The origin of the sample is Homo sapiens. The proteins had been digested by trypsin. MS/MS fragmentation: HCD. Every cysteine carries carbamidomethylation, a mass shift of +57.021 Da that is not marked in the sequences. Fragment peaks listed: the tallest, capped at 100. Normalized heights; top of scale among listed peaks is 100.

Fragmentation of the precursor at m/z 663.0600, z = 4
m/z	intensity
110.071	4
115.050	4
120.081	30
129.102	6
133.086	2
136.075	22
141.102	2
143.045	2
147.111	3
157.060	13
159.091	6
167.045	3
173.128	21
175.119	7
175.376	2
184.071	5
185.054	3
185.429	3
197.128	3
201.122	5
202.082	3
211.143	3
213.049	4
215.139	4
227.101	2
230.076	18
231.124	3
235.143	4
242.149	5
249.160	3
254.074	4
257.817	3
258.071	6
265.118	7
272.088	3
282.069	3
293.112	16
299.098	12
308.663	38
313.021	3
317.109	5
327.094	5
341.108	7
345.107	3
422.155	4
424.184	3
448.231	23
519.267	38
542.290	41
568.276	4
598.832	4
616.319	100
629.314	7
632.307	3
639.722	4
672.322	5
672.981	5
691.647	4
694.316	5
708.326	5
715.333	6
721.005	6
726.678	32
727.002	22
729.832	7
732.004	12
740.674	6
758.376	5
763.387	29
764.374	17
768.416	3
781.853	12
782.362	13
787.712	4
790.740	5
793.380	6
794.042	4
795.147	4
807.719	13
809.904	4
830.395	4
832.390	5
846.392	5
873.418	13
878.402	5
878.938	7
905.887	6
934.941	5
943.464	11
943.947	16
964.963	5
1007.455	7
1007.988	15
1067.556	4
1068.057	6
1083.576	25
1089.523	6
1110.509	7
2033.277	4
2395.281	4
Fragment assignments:
175.119,y1 +R
448.231,y3 +SW
519.267,y4 +A
616.319,y5 +P
308.663,y5²⁺
763.387,y6 +F
878.402,y7 +D
1007.455,y8 +E
568.276,y9²⁺ +K
694.316,y11²⁺ +HD
758.376,y12²⁺ +K
878.938,y14²⁺ +LQ
943.464,y15²⁺ +E
629.314,y15³⁺
1007.988,y16²⁺ +E
672.322,y16³⁺
1089.523,y17²⁺ +Y
726.678,y17³⁺
764.374,y18³⁺ +I
793.380,y19³⁺ +S
157.060,b1 +[+42.0106]-N
272.088,b2 +D
934.941,y15-NH3²⁺
254.074,b2-H2O
341.108,b3-H2O
173.128,internal-SI-CO
201.122,internal-SI
242.149,internal-LQ
265.118,internal-YE-CO
293.112,internal-YE
422.155,internal-YEE
110.071,imm. H
120.081,imm. F
136.075,imm. Y
159.091,imm. W
Sequences that fit:
1. [+42.0106]-NDSIYEELQKHDKEDFPASWR (0.99)
Theoretical neutral mass: 2648.2143 Da | Backbone bonds with an ion: 17 of 20 | Protein's organism: Homo sapiens | Observed mass: 2648.211 Da | Residues whose order the peaks leave open: L8-Q9, H11-D12, S19-W20